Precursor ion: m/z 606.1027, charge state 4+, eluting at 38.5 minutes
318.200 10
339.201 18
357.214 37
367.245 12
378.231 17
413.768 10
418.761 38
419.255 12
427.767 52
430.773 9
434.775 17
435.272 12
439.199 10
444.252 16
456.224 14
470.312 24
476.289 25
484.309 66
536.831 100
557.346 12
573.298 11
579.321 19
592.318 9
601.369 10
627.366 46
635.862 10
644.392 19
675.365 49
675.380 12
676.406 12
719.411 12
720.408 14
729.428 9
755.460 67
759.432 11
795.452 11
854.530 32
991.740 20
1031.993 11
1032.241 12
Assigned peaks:
318.20: y(3)
339.20: b(3)-H2O
357.21: b(3)
367.25: internal PRL
444.25: b(4)
456.22: internal SDPR
476.29: internal SFKI
536.83: y(9)^2+
601.37: internal PYKVL
627.37: internal PRLPY
675.37: b(12)^2+
719.41: b(6)
755.46: internal PRLPYK
795.45: y(14)^2+
Leading candidate: [+42.0106]-SKVSFKITLTSDPRLPYKVLS [0.90]
Modifications: acetylation on the N-terminus
Elemental formula: C112H185N27O32
Intensity explained: 47%
Protein match: Ubiquitin-fold modifier 1 (Ufm1, P61961)
Protein positions: 2-22
Species: Mus musculus
Order not fixed by the main ion series: S1-V3, F5-K6, T8-D12, P13-K18, V19-S21

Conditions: Organism(s): Mus musculus. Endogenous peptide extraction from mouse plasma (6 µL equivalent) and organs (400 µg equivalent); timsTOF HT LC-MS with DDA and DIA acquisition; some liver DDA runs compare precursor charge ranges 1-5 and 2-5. Experimental condition: material: pancreas; extract: endogenous peptide extract. The samples were not digested with a protease. Source instrument: timsTOF HT.